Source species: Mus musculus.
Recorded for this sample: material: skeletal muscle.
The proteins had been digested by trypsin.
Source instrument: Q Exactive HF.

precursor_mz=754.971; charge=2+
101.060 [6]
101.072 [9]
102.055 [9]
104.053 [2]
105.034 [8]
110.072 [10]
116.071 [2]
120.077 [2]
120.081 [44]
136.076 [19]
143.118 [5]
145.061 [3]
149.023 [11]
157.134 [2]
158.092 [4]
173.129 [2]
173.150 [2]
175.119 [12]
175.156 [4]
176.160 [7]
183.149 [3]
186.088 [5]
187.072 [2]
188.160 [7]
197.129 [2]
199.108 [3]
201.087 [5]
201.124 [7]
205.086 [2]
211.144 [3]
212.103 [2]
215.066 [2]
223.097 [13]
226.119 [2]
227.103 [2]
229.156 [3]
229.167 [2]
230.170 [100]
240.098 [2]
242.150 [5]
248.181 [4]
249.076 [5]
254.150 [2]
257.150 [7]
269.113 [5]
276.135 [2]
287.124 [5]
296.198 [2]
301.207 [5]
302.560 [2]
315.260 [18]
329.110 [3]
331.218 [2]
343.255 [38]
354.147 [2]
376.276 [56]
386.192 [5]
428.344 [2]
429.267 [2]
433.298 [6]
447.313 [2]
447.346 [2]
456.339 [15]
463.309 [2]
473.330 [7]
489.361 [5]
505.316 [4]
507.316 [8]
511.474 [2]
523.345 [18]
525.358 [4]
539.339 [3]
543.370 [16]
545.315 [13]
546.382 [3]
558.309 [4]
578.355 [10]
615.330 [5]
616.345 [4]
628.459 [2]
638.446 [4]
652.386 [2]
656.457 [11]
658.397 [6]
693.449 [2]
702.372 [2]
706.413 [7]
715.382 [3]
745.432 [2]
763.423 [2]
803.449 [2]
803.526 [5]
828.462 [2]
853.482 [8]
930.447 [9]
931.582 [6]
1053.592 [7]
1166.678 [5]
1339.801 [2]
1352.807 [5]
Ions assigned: 376.276 y1 +K(tmt), 507.316 y2 +M, 578.355 y3 +A, 706.413 y4 +Q, 853.482 y5 +F, 1053.592 y7 +SL, 1166.678 y8 +I, 343.255 b1 +(tmt)-L, 456.339 b2 +I, 543.370 b3 +S, 656.457 b4 +L, 803.526 b5 +F, 931.582 b6 +Q, 525.358 b3-H2O, 638.446 b4-H2O, 315.260 a1, 428.344 a2, 628.459 a4, 101.072 Q immonium, 104.053 M immonium, 120.081 F immonium, 230.170 cleaved tag
Suggested sequence: (tmt)-LISLFQAMK(tmt) (confidence 0.99)
Mods: a TMT 6/10/11-plex tag on the N-terminus and a TMT 6/10/11-plex tag on K9 | Elemental formula: C65[13C]8H123N13[15N]2O16S | Calculated mass: 1507.9202 Da | Cleavages seen: 8 of 8 | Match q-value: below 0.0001 | Protein match: Plectin (Plec, Q9QXS1) | Protein positions: 4166-4174 | Taxon: Mus musculus | Order not shown by the fragments: none